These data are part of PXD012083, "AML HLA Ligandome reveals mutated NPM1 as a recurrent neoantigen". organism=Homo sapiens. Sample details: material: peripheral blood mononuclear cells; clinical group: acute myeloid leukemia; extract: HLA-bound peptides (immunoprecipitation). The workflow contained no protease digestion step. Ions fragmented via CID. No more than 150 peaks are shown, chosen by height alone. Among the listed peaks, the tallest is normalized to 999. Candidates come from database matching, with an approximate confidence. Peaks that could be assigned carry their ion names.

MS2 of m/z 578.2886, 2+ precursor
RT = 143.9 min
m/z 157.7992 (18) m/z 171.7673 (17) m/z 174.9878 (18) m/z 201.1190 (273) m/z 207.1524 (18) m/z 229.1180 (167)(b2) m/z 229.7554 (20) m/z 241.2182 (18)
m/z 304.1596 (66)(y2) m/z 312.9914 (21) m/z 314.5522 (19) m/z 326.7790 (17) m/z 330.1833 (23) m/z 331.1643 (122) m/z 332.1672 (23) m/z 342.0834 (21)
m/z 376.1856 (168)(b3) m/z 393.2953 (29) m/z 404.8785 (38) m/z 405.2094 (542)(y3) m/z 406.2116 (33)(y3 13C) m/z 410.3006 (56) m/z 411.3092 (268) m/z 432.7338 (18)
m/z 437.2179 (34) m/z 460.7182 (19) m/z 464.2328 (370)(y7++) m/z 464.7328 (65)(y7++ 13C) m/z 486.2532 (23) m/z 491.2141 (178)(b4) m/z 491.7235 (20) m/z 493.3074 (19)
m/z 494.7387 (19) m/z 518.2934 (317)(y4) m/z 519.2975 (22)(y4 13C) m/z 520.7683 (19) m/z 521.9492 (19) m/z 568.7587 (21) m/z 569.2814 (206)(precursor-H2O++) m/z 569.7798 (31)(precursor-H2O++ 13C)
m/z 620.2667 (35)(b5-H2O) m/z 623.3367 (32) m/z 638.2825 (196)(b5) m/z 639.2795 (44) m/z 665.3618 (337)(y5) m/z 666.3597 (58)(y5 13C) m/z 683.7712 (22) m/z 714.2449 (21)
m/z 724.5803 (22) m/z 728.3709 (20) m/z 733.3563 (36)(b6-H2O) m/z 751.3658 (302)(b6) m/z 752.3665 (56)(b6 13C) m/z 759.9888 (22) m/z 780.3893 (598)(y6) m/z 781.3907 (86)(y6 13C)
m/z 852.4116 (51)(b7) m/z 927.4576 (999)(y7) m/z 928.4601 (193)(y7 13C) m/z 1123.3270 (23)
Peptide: DLFDFITER
Match probability: 0.99
Next best: none found
Mods: none | Formula: C53H78N12O17 | Error: +1.6 ppm | Explained intensity: 78% | Bond coverage: 6 of 8 | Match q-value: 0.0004